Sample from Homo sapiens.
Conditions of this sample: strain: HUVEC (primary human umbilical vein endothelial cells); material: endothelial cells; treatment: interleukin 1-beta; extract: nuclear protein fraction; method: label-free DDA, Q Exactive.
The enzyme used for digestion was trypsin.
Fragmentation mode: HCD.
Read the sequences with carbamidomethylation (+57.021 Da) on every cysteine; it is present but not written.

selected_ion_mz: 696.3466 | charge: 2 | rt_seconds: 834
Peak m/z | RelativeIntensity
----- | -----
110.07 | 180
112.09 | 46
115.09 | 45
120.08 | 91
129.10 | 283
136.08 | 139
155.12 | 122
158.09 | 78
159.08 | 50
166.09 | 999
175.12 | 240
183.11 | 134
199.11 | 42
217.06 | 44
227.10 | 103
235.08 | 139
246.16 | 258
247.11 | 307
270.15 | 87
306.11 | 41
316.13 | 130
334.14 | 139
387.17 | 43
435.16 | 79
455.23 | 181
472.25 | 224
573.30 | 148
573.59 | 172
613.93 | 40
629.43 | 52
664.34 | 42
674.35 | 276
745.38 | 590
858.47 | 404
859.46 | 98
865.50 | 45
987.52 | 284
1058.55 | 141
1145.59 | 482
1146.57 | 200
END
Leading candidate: VM[Oxidation]SAEIATTPEAR
Certainty: 99%
Formula: C57H98N16O22S
Theoretical neutral mass: 1390.6762 Da
Precursor mass error: +1.7 ppm
Matched intensity: 66%
Backbone bonds with an ion: 10 of 12
Protein match: Multimerin-1 (MMRN1, Q13201)
Protein positions: 60-72
Protein's organism: Homo sapiens
Explained peaks:
- 745.38: y7
- 1145.59: y11
- 858.47: y8
- 247.11: b2
- 987.52: y9
- 674.35: y6
- 246.16: y2
- 175.12: y1
- 472.25: y4
- 455.23: y4-NH3
- 573.30: y5
- 1058.55: y10
- 235.08: internal M[Oxidation]S
- 334.14: b3
- 183.11: b2-CH4SO
- 316.13: b3-H2O
- 227.10: internal PE
- 270.15: b3-CH4SO
- 435.16: internal M[Oxidation]SAE
- 158.09: y1-NH3
- 159.08: internal SA
- 112.09: immonium R-NH3
- 217.06: internal M[Oxidation]S-H2O
- 387.17: b4-H2O
- 199.11: internal TP
- 664.34: prec-CH4SO^2
- 306.11: internal M[Oxidation]SA